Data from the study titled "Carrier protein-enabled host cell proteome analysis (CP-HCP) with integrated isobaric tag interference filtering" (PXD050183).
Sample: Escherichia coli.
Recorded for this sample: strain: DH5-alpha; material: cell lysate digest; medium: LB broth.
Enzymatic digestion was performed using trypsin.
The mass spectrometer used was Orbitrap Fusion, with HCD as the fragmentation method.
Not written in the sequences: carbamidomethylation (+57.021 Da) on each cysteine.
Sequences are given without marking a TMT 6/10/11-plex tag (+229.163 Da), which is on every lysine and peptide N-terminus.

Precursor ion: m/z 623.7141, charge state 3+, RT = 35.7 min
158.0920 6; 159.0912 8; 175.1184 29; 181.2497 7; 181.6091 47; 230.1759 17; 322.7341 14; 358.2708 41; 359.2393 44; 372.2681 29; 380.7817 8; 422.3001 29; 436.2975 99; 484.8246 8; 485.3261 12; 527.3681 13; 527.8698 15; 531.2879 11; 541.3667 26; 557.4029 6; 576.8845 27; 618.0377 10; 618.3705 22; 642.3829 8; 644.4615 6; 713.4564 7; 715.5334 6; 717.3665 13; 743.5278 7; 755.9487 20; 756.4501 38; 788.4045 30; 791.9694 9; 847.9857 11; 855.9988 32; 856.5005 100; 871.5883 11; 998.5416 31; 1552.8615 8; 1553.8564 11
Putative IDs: {"KGVQPIAWGDALR": "99%"}
Chemical formula: C80[13C]8H143N21[15N]2O21; Bonds covered: 9 of 12; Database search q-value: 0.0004; Protein: Anaerobic glycerol-3-phosphate dehydrogenase subunit A (glpA, P0A9C1); Cleavage: one end was not made by the enzyme; Residues the ladder does not order: K1-G2, G9-D10, A11-L12
Fragment ions: 175.1184: y1 | 359.2393: y3 | 531.2879: y5 | 717.3665: y6 | 788.4045: y7 | 998.5416: y9 | 644.4615: b2 | 322.7341: b2++ | 743.5278: b3 | 372.2681: b3++ | 871.5883: b4 | 436.2975: b4++ | 484.8246: b5++ | 541.3667: b6++ | 576.8845: b7++ | 755.9487: b10++ | 158.0920: y1-NH3 | 715.5334: a3 | 618.0377: precursor-NH3+++ | 159.0912: immonium W